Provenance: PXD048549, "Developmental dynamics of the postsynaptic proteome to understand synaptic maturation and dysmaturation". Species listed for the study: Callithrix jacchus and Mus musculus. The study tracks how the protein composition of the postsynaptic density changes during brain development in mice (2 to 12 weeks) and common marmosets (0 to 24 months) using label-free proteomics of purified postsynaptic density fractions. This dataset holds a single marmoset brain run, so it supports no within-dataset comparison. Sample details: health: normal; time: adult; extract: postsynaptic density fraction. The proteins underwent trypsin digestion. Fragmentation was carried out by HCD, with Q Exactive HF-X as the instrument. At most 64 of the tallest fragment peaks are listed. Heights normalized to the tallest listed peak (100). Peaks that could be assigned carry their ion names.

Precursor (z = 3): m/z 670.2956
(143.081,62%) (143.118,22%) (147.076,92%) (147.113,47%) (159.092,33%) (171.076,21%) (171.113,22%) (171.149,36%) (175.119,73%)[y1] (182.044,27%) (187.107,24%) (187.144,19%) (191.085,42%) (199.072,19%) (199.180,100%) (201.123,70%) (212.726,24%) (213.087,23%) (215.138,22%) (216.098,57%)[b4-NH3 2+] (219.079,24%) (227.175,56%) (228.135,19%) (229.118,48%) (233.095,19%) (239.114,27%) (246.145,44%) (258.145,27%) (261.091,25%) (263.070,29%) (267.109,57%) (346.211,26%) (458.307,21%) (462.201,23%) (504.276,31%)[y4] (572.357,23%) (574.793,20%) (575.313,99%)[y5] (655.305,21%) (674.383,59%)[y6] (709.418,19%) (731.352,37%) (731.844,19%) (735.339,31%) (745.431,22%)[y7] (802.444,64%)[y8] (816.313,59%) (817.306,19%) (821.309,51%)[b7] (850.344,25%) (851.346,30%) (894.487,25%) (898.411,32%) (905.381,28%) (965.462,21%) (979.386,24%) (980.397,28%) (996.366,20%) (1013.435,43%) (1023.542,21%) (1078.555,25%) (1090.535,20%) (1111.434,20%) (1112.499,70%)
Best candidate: KFDGPC(+58.01)DPC(+58.01)QGAVAELSR
Confidence: 0.90
Modified residues: carboxymethylation on C6 and carboxymethylation on C9
Intensity explained: 20%
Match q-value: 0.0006
Protein: Agrin (AGRN, F7G810)
Position in protein: 314-331
Taxon: Callithrix jacchus